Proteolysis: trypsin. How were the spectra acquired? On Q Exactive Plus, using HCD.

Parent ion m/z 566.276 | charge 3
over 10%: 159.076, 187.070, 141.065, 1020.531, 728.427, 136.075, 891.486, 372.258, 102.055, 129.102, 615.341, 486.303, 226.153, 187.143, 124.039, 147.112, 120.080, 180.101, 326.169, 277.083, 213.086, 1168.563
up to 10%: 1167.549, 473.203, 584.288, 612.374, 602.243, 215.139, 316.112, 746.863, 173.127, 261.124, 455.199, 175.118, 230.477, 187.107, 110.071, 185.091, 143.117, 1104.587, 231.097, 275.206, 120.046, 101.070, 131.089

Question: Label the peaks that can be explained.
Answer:
Imm-E	102.06
y1-H2O	129.10
Imm-Y	136.08
y1	147.11
a2	159.08
b2	187.07
internal TL-CO	187.14
internal ET-H2O	213.09
internal TL	215.14
internal PK	226.15
internal ET	231.10
internal LM[+15.9949]	261.12
y2	275.21
internal M[+15.9949]E	277.08
b3	316.11
y3	372.26
y4	486.30
y9++	584.29
y5	615.34
y6	728.43
y12-H2O++	746.86
y7	891.49
y8	1020.53
y9	1167.55

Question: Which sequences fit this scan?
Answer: GEETLM[+15.9949]EYLENPKK
Assignment confidence: 99%

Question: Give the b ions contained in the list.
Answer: b2 and b3.